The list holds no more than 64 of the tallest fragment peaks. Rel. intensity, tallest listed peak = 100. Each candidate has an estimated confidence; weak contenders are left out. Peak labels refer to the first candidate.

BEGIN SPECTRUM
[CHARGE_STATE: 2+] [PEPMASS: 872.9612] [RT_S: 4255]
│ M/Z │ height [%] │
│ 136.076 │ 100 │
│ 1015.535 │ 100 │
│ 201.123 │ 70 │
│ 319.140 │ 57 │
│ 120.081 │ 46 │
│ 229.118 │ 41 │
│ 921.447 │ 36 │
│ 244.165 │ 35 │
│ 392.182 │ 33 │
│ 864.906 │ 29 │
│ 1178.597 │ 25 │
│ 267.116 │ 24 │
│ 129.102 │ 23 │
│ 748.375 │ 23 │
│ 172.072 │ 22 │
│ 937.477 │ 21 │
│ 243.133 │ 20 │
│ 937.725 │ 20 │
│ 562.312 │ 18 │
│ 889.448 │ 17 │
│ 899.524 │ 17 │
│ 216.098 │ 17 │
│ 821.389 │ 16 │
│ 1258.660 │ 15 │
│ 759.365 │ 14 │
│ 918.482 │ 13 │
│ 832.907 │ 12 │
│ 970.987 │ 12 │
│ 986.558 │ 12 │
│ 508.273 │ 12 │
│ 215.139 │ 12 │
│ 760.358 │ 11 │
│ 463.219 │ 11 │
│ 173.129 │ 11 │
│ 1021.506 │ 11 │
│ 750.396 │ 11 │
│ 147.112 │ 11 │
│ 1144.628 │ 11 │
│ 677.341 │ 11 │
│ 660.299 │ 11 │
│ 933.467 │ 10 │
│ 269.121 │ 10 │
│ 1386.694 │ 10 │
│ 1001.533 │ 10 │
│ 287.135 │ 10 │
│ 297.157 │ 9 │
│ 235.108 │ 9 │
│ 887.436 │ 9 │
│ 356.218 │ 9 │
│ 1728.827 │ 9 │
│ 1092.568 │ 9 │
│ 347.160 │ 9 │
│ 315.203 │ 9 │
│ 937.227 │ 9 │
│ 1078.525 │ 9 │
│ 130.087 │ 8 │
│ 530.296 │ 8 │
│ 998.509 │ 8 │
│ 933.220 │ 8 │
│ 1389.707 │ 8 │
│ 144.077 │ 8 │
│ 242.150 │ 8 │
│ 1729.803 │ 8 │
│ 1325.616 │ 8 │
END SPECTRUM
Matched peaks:
129.10 → y1-H2O
243.13 → b2
899.52 → y9
1258.66 → y13
759.37 → b7
986.56 → y10
215.14 → a2
147.11 → y1
1144.63 → y12
356.22 → b3
130.09 → y1-NH3
1389.71 → y14
Top candidate: ELLMNGTSPTAEAIGLK 0.90
Mods: none
Precursor mass error: +0.1 ppm
Intensity explained: 13%
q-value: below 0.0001
Taxon: Mus musculus
Residues whose order the peaks leave open: E1-L2, G6-T7, P9-L16
Another precursor seems to contribute: DLYANTVLSGGTTM(ox)YPGIADRMQK, charge 3, m/z 873.42; its peaks: b2 229.12, b3 392.18, b4 463.22, y4 562.31, y5 677.34, y6 748.38, y8 918.48, y9 1015.54, y10 1178.60

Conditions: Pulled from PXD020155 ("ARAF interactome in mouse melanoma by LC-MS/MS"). Species of origin: Mus musculus. Digestion: trypsin. Peptides were fragmented with HCD and the spectra were recorded on Q Exactive HF-X.